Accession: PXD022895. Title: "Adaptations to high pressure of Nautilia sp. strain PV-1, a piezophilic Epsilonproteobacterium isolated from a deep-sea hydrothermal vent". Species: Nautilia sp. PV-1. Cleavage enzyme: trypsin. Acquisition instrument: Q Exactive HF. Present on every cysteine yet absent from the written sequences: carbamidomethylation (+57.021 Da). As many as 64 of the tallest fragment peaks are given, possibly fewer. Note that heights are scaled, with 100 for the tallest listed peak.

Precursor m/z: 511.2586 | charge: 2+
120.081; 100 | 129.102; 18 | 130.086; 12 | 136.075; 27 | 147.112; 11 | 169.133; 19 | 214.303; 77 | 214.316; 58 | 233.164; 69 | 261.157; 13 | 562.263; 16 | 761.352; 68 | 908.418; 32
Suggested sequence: LFAQNWDK [high, 98%]
Formula: C48H68N12O13; Share of listed intensity explained: 65%; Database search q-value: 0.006; Protein match: ATP-citrate synthase (ATP-citrate (Pro-S-)-lyase) (NAMH_0713, B9L916); Protein positions: 14-21
Interpreted peaks: 120.081 immonium F; 129.102 y(1)-H2O; 130.086 y(1)-NH3; 147.112 y(1); 233.164 a(2); 261.157 b(2); 562.263 y(4); 761.352 y(6); 908.418 y(7)